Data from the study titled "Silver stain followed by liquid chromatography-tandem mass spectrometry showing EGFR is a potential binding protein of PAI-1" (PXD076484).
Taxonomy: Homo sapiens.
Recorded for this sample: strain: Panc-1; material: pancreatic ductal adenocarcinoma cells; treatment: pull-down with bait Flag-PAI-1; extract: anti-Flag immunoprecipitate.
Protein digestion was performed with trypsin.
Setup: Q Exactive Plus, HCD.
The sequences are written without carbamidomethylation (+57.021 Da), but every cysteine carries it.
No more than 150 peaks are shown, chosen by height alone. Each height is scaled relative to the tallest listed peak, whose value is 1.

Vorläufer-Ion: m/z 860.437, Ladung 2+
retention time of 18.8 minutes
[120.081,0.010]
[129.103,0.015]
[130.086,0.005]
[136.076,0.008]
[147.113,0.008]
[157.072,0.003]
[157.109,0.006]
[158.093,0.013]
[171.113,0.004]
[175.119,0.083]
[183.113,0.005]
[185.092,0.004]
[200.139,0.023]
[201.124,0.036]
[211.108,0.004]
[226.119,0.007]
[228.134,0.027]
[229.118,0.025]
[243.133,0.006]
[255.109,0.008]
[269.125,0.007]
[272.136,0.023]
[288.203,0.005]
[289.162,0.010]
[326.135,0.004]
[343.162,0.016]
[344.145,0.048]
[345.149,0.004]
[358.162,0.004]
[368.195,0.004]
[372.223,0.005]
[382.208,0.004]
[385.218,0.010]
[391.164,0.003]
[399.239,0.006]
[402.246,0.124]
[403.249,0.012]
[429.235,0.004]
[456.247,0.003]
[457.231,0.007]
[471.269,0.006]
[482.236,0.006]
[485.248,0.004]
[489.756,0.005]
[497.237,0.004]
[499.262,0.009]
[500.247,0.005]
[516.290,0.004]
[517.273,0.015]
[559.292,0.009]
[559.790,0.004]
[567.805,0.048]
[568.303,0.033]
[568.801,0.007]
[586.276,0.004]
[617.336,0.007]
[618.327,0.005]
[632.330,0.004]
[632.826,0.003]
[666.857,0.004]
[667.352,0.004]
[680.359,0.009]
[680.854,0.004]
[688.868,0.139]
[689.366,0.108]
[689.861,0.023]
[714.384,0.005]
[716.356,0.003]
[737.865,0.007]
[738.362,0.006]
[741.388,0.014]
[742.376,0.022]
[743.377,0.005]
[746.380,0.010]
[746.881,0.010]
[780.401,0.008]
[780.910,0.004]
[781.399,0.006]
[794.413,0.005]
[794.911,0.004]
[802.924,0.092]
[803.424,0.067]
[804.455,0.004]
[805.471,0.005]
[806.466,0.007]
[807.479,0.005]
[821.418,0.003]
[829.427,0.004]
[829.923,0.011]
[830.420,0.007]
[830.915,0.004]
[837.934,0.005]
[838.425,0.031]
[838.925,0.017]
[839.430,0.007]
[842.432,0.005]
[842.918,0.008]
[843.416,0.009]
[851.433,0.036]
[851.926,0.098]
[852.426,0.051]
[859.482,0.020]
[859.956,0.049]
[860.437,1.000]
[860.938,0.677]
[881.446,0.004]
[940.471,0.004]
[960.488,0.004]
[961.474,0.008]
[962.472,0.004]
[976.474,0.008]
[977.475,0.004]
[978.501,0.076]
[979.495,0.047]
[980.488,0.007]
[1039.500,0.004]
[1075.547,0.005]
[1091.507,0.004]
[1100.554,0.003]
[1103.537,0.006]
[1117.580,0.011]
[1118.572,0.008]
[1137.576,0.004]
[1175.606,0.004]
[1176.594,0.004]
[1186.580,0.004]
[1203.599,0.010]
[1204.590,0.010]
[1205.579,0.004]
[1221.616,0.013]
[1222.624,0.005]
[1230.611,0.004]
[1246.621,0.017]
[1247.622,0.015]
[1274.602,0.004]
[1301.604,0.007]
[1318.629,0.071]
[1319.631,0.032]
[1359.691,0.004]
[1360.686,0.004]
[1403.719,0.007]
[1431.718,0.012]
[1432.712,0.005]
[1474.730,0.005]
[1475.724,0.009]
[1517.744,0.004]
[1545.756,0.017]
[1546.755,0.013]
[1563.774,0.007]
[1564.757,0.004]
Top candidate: N(deam)LDIERPTYTNLNR (very strong, 99%)
Mods: deamidation on N1
Backbone bonds with an ion: 13 of 13
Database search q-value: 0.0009
Order not fixed by the main ion series: none
Annotation: 136.076 immonium Y, 157.109 y1-H2O, 158.093 y1-NH3, 175.119 y1, 200.139 internal NL-CO, 201.124 a2, 211.108 b2-H2O, 228.134 internal NL, 229.118 b2, 243.133 internal IE, 272.136 y2-NH3, 289.162 y2, 326.135 b3-H2O, 344.145 b3, 345.149 b3+i, 358.162 internal DIE, 385.218 y3-NH3, 402.246 y3, 403.249 y3+i, 429.235 a4, 457.231 b4, 489.756 y8^2, 499.262 y4-NH3, 516.290 y4, 559.292 y9-NH3^2, 559.790 y9-NH3^2+i, 567.805 y9^2, 568.303 y9^2+i, 568.801 y9^2+2i, 586.276 b5, 617.336 y5, 632.330 y10^2, 632.826 y10^2+i, 680.359 y11-NH3^2, 680.854 y11-NH3^2+i, 688.868 y11^2, 689.366 y11^2+i, 714.384 a6, 716.356 b12^2, 737.865 y12-NH3^2, 738.362 y12-NH3^2+i, 742.376 b6, 743.377 b6+i, 746.380 y12^2, 746.881 y12^2+i, 780.401 y6, 781.399 y6+i, 794.413 y13-NH3^2, 794.911 y13-NH3^2+i, 802.924 y13^2, 803.424 y13^2+i, 821.418 b7-H2O, 851.433 precursor-H2O^2, 851.926 precursor-NH3^2, 852.426 precursor-NH3^2+i, 860.437 precursor^2, 860.938 precursor^2+i, 881.446 y7, 940.471 b8, 960.488 y8-H2O, 961.474 y8-NH3, 962.472 y8-NH3+i, 978.501 y8, 1075.547 a9, 1103.537 b9, 1117.580 y9-NH3, 1176.594 a10, 1186.580 b10-H2O, 1204.590 b10, 1246.621 y10-NH3, 1247.622 y10-NH3+i, 1301.604 b11-NH3, 1318.629 b11, 1319.631 b11+i, 1359.691 y11-NH3, 1360.686 y11-NH3+i, 1403.719 a12, 1431.718 b12, 1432.712 b12+i, 1474.730 y12-NH3, 1545.756 b13, 1546.755 b13+i